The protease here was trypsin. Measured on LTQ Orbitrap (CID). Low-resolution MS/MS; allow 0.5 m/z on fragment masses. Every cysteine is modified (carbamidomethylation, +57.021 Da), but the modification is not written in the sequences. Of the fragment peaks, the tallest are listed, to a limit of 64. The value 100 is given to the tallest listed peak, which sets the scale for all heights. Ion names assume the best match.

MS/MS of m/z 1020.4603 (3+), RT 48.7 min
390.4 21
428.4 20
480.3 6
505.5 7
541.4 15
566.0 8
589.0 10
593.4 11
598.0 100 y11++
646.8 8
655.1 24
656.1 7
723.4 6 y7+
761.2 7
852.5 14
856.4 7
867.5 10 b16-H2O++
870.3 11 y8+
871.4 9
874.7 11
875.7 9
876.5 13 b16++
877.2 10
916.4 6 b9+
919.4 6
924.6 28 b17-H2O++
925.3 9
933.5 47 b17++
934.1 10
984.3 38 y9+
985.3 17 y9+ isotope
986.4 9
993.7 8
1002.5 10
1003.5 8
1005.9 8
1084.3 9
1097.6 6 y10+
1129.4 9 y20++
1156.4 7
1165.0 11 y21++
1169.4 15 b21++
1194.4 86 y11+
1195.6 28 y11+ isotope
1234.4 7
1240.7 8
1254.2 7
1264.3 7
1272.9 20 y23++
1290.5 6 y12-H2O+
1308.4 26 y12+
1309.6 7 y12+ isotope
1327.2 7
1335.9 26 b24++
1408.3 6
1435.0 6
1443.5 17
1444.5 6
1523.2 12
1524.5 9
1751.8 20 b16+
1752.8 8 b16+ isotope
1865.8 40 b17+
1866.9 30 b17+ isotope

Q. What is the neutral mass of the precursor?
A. 3058.359 Da, where the mass equals 3 times (m/z − 1.00728).

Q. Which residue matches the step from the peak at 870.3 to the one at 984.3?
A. Gap 114.0: asparagine (N), residue mass 114.0.

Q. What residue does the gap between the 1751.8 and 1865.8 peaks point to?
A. Taking the difference yields 114.0, in agreement with asparagine (N), residue mass 114.0.

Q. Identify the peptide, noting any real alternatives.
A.
1. ATDEVTDALLDHLEDLNPINM(ox)M(ox)ADSGAR: very likely

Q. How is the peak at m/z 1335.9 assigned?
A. Ion: b24++. m/z: 1335.9. Corresponds to the first 24 residues (ATDEVTDALLDHLEDLNPINMMAD), charge 2+.

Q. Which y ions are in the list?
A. y7, y8, y9, y10, y11, y12, y20, y21 and y23.